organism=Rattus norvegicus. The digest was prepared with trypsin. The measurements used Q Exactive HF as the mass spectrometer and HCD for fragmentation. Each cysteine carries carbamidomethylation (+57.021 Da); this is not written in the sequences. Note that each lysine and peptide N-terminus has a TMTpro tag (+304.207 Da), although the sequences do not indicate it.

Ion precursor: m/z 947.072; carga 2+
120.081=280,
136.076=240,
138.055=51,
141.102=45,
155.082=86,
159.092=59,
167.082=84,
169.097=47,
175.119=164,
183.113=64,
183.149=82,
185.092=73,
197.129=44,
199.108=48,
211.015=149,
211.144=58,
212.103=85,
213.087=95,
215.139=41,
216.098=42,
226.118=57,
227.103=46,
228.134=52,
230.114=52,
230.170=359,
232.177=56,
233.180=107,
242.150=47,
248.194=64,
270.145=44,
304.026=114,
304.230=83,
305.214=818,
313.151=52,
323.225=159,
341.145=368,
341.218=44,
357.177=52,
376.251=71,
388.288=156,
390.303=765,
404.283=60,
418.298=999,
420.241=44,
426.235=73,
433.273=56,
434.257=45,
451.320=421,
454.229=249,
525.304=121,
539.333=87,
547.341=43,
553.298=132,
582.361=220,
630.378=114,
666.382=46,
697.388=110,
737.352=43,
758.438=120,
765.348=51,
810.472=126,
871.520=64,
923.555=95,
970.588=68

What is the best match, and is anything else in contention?
1. IPDQLVILDMK: 0.99

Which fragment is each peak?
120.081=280 [none],
136.076=240 [none],
138.055=51 [none],
141.102=45 [none],
155.082=86 [none],
159.092=59 [none],
167.082=84 [none],
169.097=47 [none],
175.119=164 [none],
183.113=64 [none],
183.149=82 [none],
185.092=73 [none],
197.129=44 [none],
199.108=48 [none],
211.015=149 [none],
211.144=58 [none],
212.103=85 [none],
213.087=95 [none],
215.139=41 [none],
216.098=42 [none],
226.118=57 [none],
227.103=46 [none],
228.134=52 [none],
230.114=52 [none],
230.170=359 [none],
232.177=56 [none],
233.180=107 [none],
242.150=47 [none],
248.194=64 [none],
270.145=44 [none],
304.026=114 [none],
304.230=83 [none],
305.214=818 [cleaved tag],
313.151=52 [none],
323.225=159 [none],
341.145=368 [int. PDQ],
341.218=44 [int. QLV],
357.177=52 [int. DQL],
376.251=71 [none],
388.288=156 [none],
390.303=765 [a1],
404.283=60 [none],
418.298=999 [b1],
420.241=44 [none],
426.235=73 [none],
433.273=56 [none],
434.257=45 [none],
451.320=421 [y1],
454.229=249 [int. PDQL],
525.304=121 [none],
539.333=87 [none],
547.341=43 [none],
553.298=132 [int. PDQLV],
582.361=220 [y2],
630.378=114 [b3],
666.382=46 [int. PDQLVI],
697.388=110 [y3],
737.352=43 [none],
758.438=120 [b4],
765.348=51 [none],
810.472=126 [y4],
871.520=64 [b5],
923.555=95 [y5],
970.588=68 [b6]

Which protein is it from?
Transmembrane emp24 domain-containing protein 10 (Tmed10, Q63584), residues 117 to 127.